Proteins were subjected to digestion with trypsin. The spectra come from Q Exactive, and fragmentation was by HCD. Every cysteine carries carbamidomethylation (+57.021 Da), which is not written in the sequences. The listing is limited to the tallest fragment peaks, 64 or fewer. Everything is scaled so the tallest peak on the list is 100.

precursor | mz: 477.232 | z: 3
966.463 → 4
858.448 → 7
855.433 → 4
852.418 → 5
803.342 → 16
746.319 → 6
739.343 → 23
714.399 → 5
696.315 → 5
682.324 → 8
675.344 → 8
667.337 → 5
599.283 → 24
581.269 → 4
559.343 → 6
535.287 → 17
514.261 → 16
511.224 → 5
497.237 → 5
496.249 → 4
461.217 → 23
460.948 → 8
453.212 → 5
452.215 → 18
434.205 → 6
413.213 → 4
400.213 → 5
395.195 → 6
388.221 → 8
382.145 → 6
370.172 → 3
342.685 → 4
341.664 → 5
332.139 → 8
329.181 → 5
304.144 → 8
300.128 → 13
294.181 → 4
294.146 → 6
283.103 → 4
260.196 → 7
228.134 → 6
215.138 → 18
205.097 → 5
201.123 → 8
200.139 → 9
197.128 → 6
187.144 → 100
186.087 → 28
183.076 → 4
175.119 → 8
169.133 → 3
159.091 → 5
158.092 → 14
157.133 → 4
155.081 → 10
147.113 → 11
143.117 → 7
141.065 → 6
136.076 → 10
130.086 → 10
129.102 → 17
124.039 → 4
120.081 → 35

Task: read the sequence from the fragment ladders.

The precursor, m/z 477.232 with charge state 3+, has neutral mass 1428.674 Da.

Starting from water plus a proton (19.018), the y series reads from the C-terminus:
y1 147.113: +128.095 = K
y2 294.146: +147.033 = M(+15.99)
y3 395.195: +101.049 = T
y4 452.215: +57.020 = G
y5 599.283: +147.068 = F
y6 746.319: +147.036 = M(+15.99)
y7 803.342: +57.023 = G
The gap from the last y ion to the whole peptide (MH+) is 626.34, which corresponds to a gap that this step does not resolve

b ladder from the N-terminus, baseline proton = 1.007:
b2 215.138: +214.131 = a gap, perhaps L/I + T
b3 329.181: +114.043 = N
b4 400.213: +71.032 = A
b5 514.261: +114.048 = N

Between the cleavages of b 514.261 and y 803.342, by the precursor mass: 113.09 = L/I

Together the steps give [gap 214.131]NANLGM(+15.99)FGTM(+15.99)K, with each open stretch written as its mass. Any L could be I.

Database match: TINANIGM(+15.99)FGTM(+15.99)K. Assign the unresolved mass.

214.131: TI, 214.132 by calculation
Its calculated mass is 1428.674 Da, and the precursor gives 1428.674.

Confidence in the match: almost certain
Explained peaks: y1 147.113; y2 294.146; y3 395.195; y4 452.215; y5 599.283; y6 746.319; y7 803.342; b2 215.138; b3 329.181; b4 400.213; b5 514.261; y1-H2O 129.102; y1-NH3 130.086; y4-H2O 434.205; y5-CH4SO 535.287; y5-H2O 581.269; y6-CH4SO 682.324; y7-CH4SO 739.343; y9-CH4SO 966.463; b2-H2O 197.128; b5-H2O 496.249; b5-NH3 497.237; b7-NH3 667.337; a2 187.144; int NA-CO 158.092; int NA 186.087; int IN-CO 200.139; int FG 205.097; int IN 228.134; int NAN 300.128; int INAN 413.213; immonium F 120.081